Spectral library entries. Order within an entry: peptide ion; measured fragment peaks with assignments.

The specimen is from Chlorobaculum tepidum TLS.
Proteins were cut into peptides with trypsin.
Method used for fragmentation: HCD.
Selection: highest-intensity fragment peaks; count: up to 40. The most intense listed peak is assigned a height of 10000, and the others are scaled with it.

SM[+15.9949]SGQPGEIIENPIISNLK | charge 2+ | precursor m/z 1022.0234
200.037 | 1410
212.102 | 1222 int NP
218.048 | 1230
229.118 | 1074
235.074 | 10000 b2+
258.107 | 1135 b3-CH4SO+
260.196 | 1231 y2+
273.119 | 1842 int SGQ
284.124 | 2426 int PGE
315.167 | 1227 int ISN
322.108 | 2074 b3+
369.214 | 1790
379.130 | 1046 b4+
396.155 | 3271
397.209 | 4033 int PGEI
425.178 | 1220
454.228 | 1046 int IENP
461.272 | 5327 y4+
480.241 | 1231
507.187 | 2074 b5+
510.292 | 1682 int PGEII
639.338 | 1896 int PGEIIE
689.355 | 1409
736.352 | 1476
753.376 | 1488
767.466 | 959 y7-NH3+
784.492 | 7139 y7+
850.436 | 1169
898.537 | 2793 y8+
963.516 | 1570
1027.577 | 3186 y9+
1105.532 | 1059
1140.665 | 3076 y10+
1253.747 | 1482 y11+
1301.652 | 6143
1302.655 | 6187
1439.790 | 1283
1519.837 | 1053 y14-NH3+
1536.861 | 9043 y14+
1735.890 | 969
Estimated probability: 99%

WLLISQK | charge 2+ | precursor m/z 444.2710
187.086 | 2087
198.127 | 955
199.180 | 2394 int LL-CO
200.143 | 2458
201.123 | 625 int IS
216.098 | 2178 int SQ
219.112 | 537
219.149 | 581
225.043 | 595
227.154 | 1799
227.175 | 2700 int LL
240.134 | 1096
255.149 | 7749
257.161 | 1602 y2-H2O+
258.145 | 2083 y2-NH3+
272.176 | 9980 a2+
275.171 | 2118 y2+
283.144 | 2086
288.203 | 939
300.171 | 2224 b2+
309.156 | 579
311.172 | 894 int ISQ-H2O
327.167 | 729
329.183 | 577 int ISQ
341.018 | 478
342.995 | 539
345.177 | 1279 y3-NH3+
359.028 | 9775
362.203 | 10000 y3+
368.233 | 804
396.229 | 778
451.233 | 721
457.279 | 506 y4-H2O+
475.287 | 4390 y4+
522.315 | 541
570.363 | 479 y5-H2O+
588.371 | 8164 y5+
684.433 | 465 y6-NH3+
701.455 | 4509 y6+
750.428 | 573
Estimated probability: 99%

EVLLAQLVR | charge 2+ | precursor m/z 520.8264
183.113 | 2294
197.128 | 4397
199.180 | 1748 int LL-CO
201.123 | 6602 a2+
211.108 | 638 b2-H2O+
227.175 | 751 int LL
229.118 | 3787 b2+
251.150 | 1896
274.187 | 708 y2+
275.175 | 3801
299.062 | 4062
301.059 | 1752
303.170 | 2095
310.213 | 670
313.188 | 671 int LAQ
324.192 | 1317 b3-H2O+
342.202 | 806 b3+
344.976 | 959
359.028 | 640
364.235 | 618
366.196 | 1355
374.208 | 1171
387.271 | 999 y3+
417.035 | 935
422.738 | 1276
447.271 | 684
451.267 | 619
472.271 | 594
481.240 | 1759
515.330 | 2668 y4+
586.367 | 10000 y5+
594.325 | 2634
609.373 | 835
699.451 | 8398 y6+
708.405 | 889
731.385 | 3193
763.445 | 710
812.535 | 6792 y7+
844.467 | 4365
943.529 | 1234
Estimated probability: 99%